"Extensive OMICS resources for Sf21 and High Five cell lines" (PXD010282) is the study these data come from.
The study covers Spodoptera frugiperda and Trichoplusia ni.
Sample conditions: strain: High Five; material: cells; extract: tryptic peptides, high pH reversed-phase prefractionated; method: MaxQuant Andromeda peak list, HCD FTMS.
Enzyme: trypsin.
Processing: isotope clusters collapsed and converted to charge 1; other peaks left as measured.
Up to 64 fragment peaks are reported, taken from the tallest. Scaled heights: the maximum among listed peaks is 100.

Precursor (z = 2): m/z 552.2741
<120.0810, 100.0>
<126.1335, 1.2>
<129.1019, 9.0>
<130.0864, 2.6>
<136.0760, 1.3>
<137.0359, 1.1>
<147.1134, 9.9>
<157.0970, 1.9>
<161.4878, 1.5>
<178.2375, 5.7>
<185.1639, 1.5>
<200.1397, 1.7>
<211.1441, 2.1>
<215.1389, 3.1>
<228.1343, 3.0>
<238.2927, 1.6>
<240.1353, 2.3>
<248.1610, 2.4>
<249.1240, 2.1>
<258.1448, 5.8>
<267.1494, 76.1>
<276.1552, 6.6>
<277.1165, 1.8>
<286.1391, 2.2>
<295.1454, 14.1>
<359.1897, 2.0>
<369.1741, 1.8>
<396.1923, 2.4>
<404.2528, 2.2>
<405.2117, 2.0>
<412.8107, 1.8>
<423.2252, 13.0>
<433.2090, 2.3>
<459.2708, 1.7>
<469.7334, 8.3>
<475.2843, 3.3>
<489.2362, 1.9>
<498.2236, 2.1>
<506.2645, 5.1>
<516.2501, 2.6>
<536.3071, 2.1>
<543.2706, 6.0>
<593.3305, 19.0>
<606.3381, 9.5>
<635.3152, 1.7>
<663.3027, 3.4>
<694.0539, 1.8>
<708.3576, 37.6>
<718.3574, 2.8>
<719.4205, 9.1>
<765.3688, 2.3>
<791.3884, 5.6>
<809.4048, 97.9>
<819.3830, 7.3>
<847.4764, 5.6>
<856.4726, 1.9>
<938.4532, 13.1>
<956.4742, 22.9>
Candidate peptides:
1) FFTN(+0.98)GLFEK | very strong
Mods: deamidation on N4 | Intensity explained: 80% | Backbone bonds with an ion: 8 of 8 | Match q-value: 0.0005 | Order taken from the database: none
Annotated peaks:
mz,ion
120.0810,imm. F
809.4048,y7
267.1494,a2
708.3576,y6
956.4742,y8
593.3305,y5
295.1454,b2
423.2252,y3
147.1134,y1
129.1019,y1-H2O
469.7334,y8-H2O 2+
276.1552,y2
543.2706,parent-H2O 2+
258.1448,y2-H2O
791.3884,y7-H2O
130.0864,y1-NH3
396.1923,b3
433.2090,int. N(+0.98)GLF
286.1391,int. N(+0.98)GL
249.1240,int. FT
536.3071,y4
405.2117,y3-H2O
277.1165,int. FE